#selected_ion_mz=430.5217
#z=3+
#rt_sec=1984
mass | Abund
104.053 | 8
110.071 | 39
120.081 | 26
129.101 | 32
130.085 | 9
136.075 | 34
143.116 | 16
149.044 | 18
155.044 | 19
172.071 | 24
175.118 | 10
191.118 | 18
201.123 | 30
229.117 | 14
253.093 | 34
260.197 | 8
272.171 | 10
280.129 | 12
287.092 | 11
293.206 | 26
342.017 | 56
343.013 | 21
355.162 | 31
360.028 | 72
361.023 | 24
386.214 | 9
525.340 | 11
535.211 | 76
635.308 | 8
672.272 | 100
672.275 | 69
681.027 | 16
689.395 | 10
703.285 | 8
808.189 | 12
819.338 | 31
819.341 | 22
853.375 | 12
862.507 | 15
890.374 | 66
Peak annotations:
- 110.071: immonium H
- 120.081: immonium F
- 155.044: b2-NH3
- 172.071: b2
- 175.118: y1
- 272.171: y2
- 386.214: y3
- 535.211: y4
- 672.272: y5
- 819.338: y6
- 890.374: y7
Peptide: GNDIAFHC[Methylthio]NPR (prob. 99%)
PTMs: methylthio (MMTS) blocking on C8 | Formula: C53H80N18O16S2 | Monoisotopic mass: 1288.5441 Da | Explained intensity: 38% | Backbone bonds with an ion: 8 of 10 | Neutral mass: 1288.543 Da

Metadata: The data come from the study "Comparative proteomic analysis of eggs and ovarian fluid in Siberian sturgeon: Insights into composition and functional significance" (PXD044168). Species sampled: Acipenser baerii. Cleavage enzyme: trypsin. Mass spectrometer used: Orbitrap Exploris 480.